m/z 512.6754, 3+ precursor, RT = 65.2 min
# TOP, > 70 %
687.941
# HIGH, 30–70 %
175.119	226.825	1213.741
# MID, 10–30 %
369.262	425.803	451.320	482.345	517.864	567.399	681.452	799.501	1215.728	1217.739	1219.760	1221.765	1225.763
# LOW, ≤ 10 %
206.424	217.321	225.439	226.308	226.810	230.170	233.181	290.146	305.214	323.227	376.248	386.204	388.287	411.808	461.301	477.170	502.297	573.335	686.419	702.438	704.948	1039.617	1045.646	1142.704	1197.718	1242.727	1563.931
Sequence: (+304.21)-K(+304.21)IIAVIDR
Assignment confidence: 0.99
Mods: a TMTpro tag on the N-terminus and a TMTpro tag on K1
Error: -0.8 ppm
Explained intensity: 32%
Cleavages seen: 7 of 7
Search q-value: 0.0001
Measured neutral mass: 1535.004 Da
Residues whose order the peaks leave open: none
Peak labels: [(175.119, "y1"), (290.146, "y2"), (305.214, "tag ion"), (369.262, "b1(2+)"), (386.204, "y3-NH3"), (425.803, "b2(2+)"), (482.345, "b3(2+)"), (502.297, "y4"), (517.864, "b4(2+)"), (567.399, "b5(2+)"), (573.335, "y5"), (681.452, "b7(2+)"), (686.419, "y6"), (799.501, "y7")]

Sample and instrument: The digest was prepared with trypsin. Analysis was carried out on Orbitrap Fusion Lumos.